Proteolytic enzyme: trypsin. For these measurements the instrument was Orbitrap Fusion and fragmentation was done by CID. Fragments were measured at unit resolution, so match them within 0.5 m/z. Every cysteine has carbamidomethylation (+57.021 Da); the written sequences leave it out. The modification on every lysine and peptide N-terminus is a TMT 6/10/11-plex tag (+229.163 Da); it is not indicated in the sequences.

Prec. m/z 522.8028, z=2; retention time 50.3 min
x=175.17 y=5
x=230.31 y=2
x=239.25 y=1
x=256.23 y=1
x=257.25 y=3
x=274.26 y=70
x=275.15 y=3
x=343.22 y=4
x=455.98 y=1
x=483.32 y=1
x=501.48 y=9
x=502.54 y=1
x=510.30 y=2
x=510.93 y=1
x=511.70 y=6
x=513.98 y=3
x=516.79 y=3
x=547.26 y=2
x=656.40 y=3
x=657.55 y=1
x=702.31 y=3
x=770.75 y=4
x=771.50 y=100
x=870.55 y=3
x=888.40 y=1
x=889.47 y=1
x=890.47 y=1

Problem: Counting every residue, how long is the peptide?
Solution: 8 residues.

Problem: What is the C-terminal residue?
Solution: Arginine (R).

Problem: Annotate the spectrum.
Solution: y1 +R (175.17); y2 +V (274.26); y7 (702.31); b1 +L (343.22); b5 (656.40); b6 +D (771.50); b7 +V (870.55); y2-NH3 (257.25); precursor-H2O++ (513.98); b5 isotope (657.55)

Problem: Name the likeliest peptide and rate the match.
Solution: LGGAQDVR (prob. 0.99)